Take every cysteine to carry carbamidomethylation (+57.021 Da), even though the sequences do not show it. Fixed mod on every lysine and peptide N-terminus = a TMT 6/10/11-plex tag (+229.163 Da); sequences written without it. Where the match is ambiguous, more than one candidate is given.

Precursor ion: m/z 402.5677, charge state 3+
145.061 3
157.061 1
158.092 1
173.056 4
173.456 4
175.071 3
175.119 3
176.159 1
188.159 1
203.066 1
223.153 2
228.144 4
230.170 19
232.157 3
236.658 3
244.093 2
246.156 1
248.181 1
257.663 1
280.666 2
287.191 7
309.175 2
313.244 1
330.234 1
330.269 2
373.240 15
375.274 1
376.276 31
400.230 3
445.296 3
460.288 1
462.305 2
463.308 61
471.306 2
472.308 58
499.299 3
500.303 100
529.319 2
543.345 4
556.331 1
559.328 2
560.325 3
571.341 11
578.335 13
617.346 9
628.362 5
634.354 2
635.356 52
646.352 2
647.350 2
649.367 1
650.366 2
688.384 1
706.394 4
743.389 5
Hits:
* GNVAGDSK - 0.99
Chemical formula: C45[13C]8H90N12[15N]2O17 | Calculated monoisotopic mass: 1204.6817 Da | Error: -0.4 ppm | Explained intensity: 89% | Observed mass: 1204.681 Da | Order not fixed by the main ion series: N2-V3
Fragment annotation: y1 376.276; y2 463.308; y2^2+ 232.157; y3 578.335; y4 635.356; y5 706.394; b1 287.191; b3 500.303; b4 571.341; b5 628.362; b6 743.389; y2-H2O 445.296; y2-H2O^2+ 223.153; y3-H2O 560.325; y3-H2O^2+ 280.666; y4-H2O 617.346; y4-H2O^2+ 309.175; y5-H2O 688.384; a2 373.240; a3 472.308; a4 543.345; internal GD-CO 145.061; internal GD 173.056; internal DS-CO 175.071; internal DS 203.066; internal AGD 244.093; tag ion 230.170

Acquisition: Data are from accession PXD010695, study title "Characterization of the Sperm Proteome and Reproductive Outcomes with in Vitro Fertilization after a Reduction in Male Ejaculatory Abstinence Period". Source species: Homo sapiens. Conditions of this sample: material: sperm from semen; clinical group: normal. The proteins had been digested by trypsin. The instrument in this experiment was Orbitrap Fusion; ions were fragmented by HCD.